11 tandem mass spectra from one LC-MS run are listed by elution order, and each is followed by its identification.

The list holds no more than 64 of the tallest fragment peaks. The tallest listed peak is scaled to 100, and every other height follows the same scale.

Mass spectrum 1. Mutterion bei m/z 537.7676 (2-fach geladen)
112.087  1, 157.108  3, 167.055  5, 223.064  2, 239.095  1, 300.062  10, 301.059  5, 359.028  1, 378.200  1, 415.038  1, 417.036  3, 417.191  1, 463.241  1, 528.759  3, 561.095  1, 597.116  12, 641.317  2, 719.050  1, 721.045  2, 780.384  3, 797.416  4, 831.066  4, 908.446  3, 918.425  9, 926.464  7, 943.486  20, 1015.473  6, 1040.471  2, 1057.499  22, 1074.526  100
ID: RPSYHRQM
How sure: fairly high
Bonds covered: 4 of 7
Precursor neutral mass: 1073.521 Da
Peak identities:
918.425,y7
641.317,b5
797.416,b6
463.241,b7^2
417.191,y3-NH3
780.384,b6-NH3
908.446,b7-NH3
528.759,precursor-H2O^2
1074.526,precursor
112.087,imm(R-NH3)

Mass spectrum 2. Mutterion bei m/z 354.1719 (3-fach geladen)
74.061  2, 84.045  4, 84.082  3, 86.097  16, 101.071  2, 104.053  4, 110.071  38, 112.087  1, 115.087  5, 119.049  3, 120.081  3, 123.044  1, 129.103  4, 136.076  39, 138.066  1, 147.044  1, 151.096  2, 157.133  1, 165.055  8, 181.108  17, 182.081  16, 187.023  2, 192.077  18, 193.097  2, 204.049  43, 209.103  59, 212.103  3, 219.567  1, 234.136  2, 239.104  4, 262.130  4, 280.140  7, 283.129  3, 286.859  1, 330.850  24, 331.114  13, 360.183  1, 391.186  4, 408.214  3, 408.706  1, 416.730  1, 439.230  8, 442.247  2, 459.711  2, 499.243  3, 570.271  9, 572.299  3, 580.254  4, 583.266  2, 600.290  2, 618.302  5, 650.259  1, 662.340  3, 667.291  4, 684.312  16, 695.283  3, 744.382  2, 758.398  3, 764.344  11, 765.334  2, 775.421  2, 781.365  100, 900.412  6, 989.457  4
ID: AAHPNMRTY
How sure: high
Bonds covered: 8 of 8
Precursor neutral mass: 1059.494 Da
Peak identities:
182.081,y1
283.129,y2
439.230,y3
570.271,y4
684.312,y5
781.365,y6
391.186,y6^2
459.711,y7^2
989.457,y8
280.140,b3
667.291,y5-NH3
764.344,y6-NH3
900.412,y7-H2O
262.130,b3-H2O
115.087,a2
181.108,internal AH-CO
209.103,internal AH
212.103,internal PN
499.243,internal PNMR
600.290,internal PNMRT
74.061,imm(T)
104.053,imm(M)
110.071,imm(H)
112.087,imm(R-NH3)
136.076,imm(Y)

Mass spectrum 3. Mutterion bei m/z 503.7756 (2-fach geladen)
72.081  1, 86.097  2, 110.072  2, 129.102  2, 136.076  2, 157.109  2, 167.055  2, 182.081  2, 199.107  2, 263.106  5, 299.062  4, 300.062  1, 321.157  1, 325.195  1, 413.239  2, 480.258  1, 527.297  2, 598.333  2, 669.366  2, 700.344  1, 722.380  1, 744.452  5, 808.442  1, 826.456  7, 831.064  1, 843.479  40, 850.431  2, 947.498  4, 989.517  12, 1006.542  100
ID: RQLEAARY
How sure: fairly high
Bonds covered: 6 of 7
Precursor neutral mass: 1005.537 Da
Peak identities:
182.081,y1
480.258,y4
722.380,y6
850.431,y7
527.297,b4
598.333,b5
669.366,b6
413.239,b7^2
321.157,y2-NH3
808.442,b7-NH3
1006.542,precursor
86.097,imm(L/I)
136.076,imm(Y)

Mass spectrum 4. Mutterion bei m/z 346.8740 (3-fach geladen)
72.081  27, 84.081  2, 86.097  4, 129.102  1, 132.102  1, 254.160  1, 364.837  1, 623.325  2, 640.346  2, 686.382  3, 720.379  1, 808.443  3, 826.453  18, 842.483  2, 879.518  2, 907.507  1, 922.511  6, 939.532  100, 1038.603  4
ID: VPRTERPAL
How sure: high
Bonds covered: 4 of 8
Precursor neutral mass: 1037.600 Da
Peak identities:
132.102,y1
686.382,y6
842.483,y7
939.532,y8
907.507,b8
922.511,y8-NH3
879.518,a8
1038.603,precursor
254.160,internal PR
72.081,imm(V)
86.097,imm(L/I)

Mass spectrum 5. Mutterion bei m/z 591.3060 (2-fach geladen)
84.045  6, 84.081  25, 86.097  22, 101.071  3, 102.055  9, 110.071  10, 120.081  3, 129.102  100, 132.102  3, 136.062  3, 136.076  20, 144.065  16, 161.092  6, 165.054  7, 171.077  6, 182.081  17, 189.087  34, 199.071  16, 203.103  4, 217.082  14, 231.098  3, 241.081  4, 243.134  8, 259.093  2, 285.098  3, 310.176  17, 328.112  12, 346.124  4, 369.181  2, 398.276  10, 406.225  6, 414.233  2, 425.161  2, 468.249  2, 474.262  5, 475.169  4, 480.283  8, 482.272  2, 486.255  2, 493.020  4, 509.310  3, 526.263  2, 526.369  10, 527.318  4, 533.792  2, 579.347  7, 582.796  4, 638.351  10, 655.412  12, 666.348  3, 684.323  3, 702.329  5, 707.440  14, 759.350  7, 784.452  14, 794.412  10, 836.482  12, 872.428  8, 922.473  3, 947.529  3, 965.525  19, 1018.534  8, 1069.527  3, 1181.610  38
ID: DTEEKVGLKY
How sure: high
Bonds covered: 9 of 9
Precursor neutral mass: 1180.597 Da
Peak identities:
182.081,y1
310.176,y2
480.283,y4
579.347,y5
707.440,y6
836.482,y7
965.525,y8
533.792,y9^2
217.082,b2
346.124,b3
475.169,b4
702.329,b6
759.350,b7
872.428,b8
947.529,y8-H2O
474.262,y8-H2O^2
199.071,b2-H2O
328.112,b3-H2O
684.323,b6-H2O
189.087,a2
582.796,precursor-NH3^2
1181.610,precursor
203.103,internal TE-CO
231.098,internal TE
241.081,internal EE-H2O
259.093,internal EE
398.276,internal KVGL
414.233,internal EKVG
486.255,internal EEKV
84.045,imm(E-H2O)
84.081,imm(K-NH3)
86.097,imm(L/I)
102.055,imm(E)
136.076,imm(Y)

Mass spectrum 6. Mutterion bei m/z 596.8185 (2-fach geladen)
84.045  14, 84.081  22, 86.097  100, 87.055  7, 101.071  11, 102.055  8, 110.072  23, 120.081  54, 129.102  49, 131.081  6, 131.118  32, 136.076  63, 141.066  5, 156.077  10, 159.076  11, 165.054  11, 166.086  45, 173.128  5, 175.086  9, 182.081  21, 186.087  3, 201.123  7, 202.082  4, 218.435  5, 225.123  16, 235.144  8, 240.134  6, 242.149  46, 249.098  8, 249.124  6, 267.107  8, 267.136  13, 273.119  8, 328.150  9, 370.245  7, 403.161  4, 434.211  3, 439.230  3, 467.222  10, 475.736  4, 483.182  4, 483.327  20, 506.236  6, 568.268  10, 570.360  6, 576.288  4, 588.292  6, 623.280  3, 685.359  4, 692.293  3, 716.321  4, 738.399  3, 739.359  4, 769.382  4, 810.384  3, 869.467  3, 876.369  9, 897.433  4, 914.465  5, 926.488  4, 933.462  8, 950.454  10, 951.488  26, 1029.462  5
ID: LQKISGQNGTF
How sure: high
Bonds covered: 6 of 10
Precursor neutral mass: 1191.622 Da
Peak identities:
166.086,y1
267.136,y2
623.280,y6
951.488,y9
242.149,b2
370.245,b3
483.327,b4
570.360,b5
249.124,y2-H2O
692.293,y7-H2O
225.123,b2-NH3
131.081,internal GT-CO
141.066,internal GT-H2O
159.076,internal GT
173.128,internal IS-CO
186.087,internal GQ
201.123,internal IS
273.119,internal SGQ
84.045,imm(Q-NH3)
84.081,imm(K-NH3)
86.097,imm(L/I)
87.055,imm(N)
101.071,imm(Q)
120.081,imm(F)

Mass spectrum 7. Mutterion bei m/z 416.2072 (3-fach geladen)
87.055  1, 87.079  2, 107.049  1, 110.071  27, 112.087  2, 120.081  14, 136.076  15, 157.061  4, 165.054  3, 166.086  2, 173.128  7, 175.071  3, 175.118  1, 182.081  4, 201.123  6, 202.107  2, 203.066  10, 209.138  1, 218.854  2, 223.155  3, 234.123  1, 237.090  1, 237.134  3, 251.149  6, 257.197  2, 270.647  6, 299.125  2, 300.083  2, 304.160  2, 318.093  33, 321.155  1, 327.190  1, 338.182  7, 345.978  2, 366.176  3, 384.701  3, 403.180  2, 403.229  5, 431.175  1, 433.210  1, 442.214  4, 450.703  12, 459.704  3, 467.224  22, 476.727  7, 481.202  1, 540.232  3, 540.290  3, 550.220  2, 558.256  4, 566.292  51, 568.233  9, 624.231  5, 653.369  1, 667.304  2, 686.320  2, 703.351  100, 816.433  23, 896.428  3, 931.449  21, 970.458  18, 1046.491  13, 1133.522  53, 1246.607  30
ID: LSDDLHVERY
How sure: high
Bonds covered: 8 of 9
Precursor neutral mass: 1245.600 Da
Peak identities:
182.081,y1
338.182,y2
467.224,y3
566.292,y4
703.351,y5
816.433,y6
1046.491,y8
1133.522,y9
201.123,b2
431.175,b4
321.155,y2-NH3
686.320,y5-NH3
558.256,y9-H2O^2
173.128,a2
403.180,a4
1246.607,precursor
175.071,internal SD-CO
203.066,internal SD
209.138,internal HV-CO
223.155,internal LH-CO
237.134,internal HV
251.149,internal LH
300.083,internal SDD-H2O
318.093,internal SDD
366.176,internal DLH
481.202,internal DDLH
110.071,imm(H)
112.087,imm(R-NH3)
136.076,imm(Y)

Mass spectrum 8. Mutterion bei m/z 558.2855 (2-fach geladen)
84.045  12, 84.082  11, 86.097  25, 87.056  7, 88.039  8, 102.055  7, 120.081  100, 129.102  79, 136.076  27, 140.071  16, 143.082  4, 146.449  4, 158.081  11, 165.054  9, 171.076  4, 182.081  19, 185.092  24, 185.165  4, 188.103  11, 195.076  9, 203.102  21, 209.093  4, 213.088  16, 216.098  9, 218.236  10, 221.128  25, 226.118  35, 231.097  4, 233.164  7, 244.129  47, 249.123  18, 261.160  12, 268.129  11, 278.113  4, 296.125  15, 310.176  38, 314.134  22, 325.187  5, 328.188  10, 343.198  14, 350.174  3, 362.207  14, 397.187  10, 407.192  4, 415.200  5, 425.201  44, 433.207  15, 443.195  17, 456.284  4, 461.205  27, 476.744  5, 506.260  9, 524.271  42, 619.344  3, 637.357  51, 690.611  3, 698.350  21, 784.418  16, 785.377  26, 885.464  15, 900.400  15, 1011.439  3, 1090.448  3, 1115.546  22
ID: ETTFLVDKY
How sure: high
Bonds covered: 7 of 8
Precursor neutral mass: 1114.556 Da
Peak identities:
182.081,y1
310.176,y2
425.201,y3
524.271,y4
637.357,y5
784.418,y6
885.464,y7
231.097,b2
407.192,y3-H2O
506.260,y4-H2O
619.344,y5-H2O
213.088,b2-H2O
314.134,b3-H2O
461.205,b4-H2O
102.055,a1
203.102,a2
221.128,internal TF-CO
233.164,internal FL-CO
244.129,internal DK
249.123,internal TF
261.160,internal FL
328.188,internal LVD
343.198,internal VDK
362.207,internal TFL
456.284,internal LVDK
84.045,imm(E-H2O)
84.082,imm(K-NH3)
86.097,imm(L/I)
88.039,imm(D)
120.081,imm(F)
136.076,imm(Y)

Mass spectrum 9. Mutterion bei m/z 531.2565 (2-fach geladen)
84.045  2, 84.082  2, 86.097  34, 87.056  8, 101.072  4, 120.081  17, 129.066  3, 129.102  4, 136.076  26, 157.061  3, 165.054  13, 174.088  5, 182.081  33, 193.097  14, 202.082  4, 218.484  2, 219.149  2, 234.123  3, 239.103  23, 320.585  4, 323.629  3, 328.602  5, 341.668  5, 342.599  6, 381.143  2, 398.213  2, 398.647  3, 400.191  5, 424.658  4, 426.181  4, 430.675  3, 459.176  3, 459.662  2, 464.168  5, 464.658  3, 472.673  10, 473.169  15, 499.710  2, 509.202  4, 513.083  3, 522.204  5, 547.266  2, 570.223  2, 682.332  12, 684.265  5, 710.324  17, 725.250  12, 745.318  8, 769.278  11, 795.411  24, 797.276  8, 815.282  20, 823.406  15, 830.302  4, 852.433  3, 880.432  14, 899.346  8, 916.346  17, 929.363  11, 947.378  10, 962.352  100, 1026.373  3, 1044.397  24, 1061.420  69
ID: GADRFYLGY
How sure: high
Bonds covered: 6 of 8
Precursor neutral mass: 1060.498 Da
Peak identities:
182.081,y1
239.103,y2
129.066,b2
400.191,b4
547.266,b5
710.324,b6
823.406,b7
880.432,b8
101.072,a2
682.332,a6
795.411,a7
852.433,a8
86.097,imm(L/I)
120.081,imm(F)
136.076,imm(Y)

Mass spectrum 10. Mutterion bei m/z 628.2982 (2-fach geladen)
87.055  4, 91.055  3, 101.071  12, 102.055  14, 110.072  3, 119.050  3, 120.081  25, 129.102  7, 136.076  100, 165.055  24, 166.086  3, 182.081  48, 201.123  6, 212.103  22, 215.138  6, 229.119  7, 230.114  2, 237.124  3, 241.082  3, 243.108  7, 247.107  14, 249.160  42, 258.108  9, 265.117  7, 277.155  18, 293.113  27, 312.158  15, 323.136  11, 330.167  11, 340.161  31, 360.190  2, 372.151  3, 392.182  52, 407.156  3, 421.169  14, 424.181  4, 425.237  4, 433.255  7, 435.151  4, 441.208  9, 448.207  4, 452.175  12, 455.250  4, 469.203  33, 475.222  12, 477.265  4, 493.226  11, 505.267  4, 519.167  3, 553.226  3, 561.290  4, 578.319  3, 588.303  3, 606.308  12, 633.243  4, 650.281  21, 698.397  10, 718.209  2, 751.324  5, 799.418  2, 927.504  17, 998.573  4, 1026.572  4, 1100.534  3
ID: YLDLTPNQEY
How sure: high
Bonds covered: 6 of 9
Precursor neutral mass: 1254.582 Da
Peak identities:
182.081,y1
553.226,y4
650.281,y5
751.324,y6
277.155,b2
392.182,b3
505.267,b4
606.308,b5
293.113,y2-H2O
421.169,y3-H2O
588.303,b5-H2O
249.160,a2
578.319,a5
201.123,internal LD-CO
212.103,internal PN
215.138,internal LT
229.119,internal LD
230.114,internal QE-CO
243.108,internal NQ
258.108,internal QE
312.158,internal DLT-H2O
330.167,internal DLT
340.161,internal PNQ
372.151,internal NQE
441.208,internal TPNQ
469.203,internal PNQE
87.055,imm(N)
101.071,imm(Q)
102.055,imm(E)
136.076,imm(Y)
Probable second peptide in the scan: RYLPPATQVVL (2+), giving b3 433.255, b6 698.397, b8 927.504, b9 1026.572

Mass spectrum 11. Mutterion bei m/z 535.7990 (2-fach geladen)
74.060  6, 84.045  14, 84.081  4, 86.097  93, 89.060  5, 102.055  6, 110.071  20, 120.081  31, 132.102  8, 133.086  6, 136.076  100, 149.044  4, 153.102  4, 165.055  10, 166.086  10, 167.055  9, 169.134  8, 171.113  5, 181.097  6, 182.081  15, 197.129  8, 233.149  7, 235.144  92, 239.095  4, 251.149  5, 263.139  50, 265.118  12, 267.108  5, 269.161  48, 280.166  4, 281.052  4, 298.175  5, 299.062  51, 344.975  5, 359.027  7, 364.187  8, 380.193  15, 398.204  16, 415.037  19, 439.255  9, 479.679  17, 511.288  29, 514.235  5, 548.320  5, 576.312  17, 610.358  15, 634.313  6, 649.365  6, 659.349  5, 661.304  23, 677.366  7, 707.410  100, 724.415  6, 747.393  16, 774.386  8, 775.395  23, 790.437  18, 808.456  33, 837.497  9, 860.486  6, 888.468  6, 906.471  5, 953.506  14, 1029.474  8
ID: VYTPVLEHL
How sure: high
Bonds covered: 7 of 8
Precursor neutral mass: 1069.583 Da
Peak identities:
132.102,y1
269.161,y2
398.204,y3
511.288,y4
610.358,y5
707.410,y6
808.456,y7
263.139,b2
364.187,b3
251.149,y2-H2O
380.193,y3-H2O
953.506,y8-H2O
235.144,a2
169.134,internal PV-CO
197.129,internal PV
265.118,internal YT
267.108,internal EH
280.166,internal TPV-H2O
298.175,internal TPV
439.255,internal PVLE
576.312,internal PVLEH
74.060,imm(T)
84.045,imm(E-H2O)
86.097,imm(L/I)
102.055,imm(E)
110.071,imm(H)
136.076,imm(Y)

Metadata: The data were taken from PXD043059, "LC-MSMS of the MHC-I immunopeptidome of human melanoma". The sample was obtained from Homo sapiens. Conditions of this sample: extract: MHC class I immunoprecipitated peptides. Measurement was carried out with no protease digestion. Analysis was carried out on orbitrap.